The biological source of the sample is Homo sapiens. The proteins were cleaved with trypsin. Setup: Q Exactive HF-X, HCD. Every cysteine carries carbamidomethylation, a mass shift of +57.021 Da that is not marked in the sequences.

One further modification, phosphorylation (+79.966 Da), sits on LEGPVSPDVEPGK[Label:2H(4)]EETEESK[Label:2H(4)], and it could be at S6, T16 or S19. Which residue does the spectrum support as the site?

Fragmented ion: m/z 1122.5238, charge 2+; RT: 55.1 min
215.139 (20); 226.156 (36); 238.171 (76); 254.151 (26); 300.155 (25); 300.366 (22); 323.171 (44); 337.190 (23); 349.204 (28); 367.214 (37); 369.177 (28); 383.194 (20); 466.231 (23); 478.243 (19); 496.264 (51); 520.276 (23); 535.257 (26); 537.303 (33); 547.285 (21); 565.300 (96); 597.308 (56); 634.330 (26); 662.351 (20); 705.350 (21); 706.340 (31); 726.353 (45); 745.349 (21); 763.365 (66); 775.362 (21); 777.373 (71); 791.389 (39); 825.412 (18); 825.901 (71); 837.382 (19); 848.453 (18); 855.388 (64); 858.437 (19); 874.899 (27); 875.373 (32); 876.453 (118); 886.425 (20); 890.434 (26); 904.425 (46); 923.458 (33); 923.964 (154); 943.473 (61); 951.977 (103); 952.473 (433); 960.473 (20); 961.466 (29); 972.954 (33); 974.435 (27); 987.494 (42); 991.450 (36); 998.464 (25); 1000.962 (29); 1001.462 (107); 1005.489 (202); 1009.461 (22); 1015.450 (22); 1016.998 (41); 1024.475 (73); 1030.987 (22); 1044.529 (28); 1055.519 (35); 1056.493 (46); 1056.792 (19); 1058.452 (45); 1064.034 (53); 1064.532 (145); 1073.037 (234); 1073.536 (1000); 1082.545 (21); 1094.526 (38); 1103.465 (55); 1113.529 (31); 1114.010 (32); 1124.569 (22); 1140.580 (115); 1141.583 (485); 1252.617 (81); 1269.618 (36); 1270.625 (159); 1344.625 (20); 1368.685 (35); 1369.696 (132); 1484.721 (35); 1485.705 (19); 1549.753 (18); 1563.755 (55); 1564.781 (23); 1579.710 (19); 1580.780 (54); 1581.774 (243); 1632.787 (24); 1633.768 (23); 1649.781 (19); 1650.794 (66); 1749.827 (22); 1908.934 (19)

Supporting ion data: y10 at 1141.583, y11 at 1270.625 and y14 at 1581.774. Fit: S6, not T16. Putting the modification on S6 matches y10 at 1141.583, y11 at 1270.625 and y14 at 1581.774; putting it on S19 does not. Site assignment: S6 (LEGPVS[Phospho]PDVEPGK[Label:2H(4)]EETEESK[Label:2H(4)]).

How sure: very high, 99%
Ions assigned:
215.139	a2
238.171	y2
254.151	int. GPV
300.155	b3
349.204	y3-H2O
367.214	y3
383.194	int. EGPV
478.243	y4-H2O
496.264	y4
565.300	b6-H3PO4
597.308	y5
662.351	b7-H3PO4
726.353	y6
777.373	b8-H3PO4
791.389	y14^2
825.901	b16-H3PO4^2
837.382	y7-H2O
855.388	y7
874.899	b16^2
876.453	b9-H3PO4
890.434	b17-H3PO4^2
923.964	y17-H3PO4^2
952.473	y18-H3PO4^2
972.954	y17^2
974.435	b9
987.494	y8
998.464	b19-H3PO4^2
1001.462	y18^2
1005.489	b10-H3PO4
1016.998	y19-H3PO4^2
1044.529	y9
1073.536	prec-H3PO4^2
1103.465	b10
1113.529	prec-H2O^2
1114.010	prec-NH3^2
1124.569	y10-NH3
1141.583	y10
1252.617	y11-H2O
1270.625	y11
1369.696	y12
1484.721	y13
1549.753	b15-H3PO4
1563.755	y14-H2O
1581.774	y14
1650.794	b16-H3PO4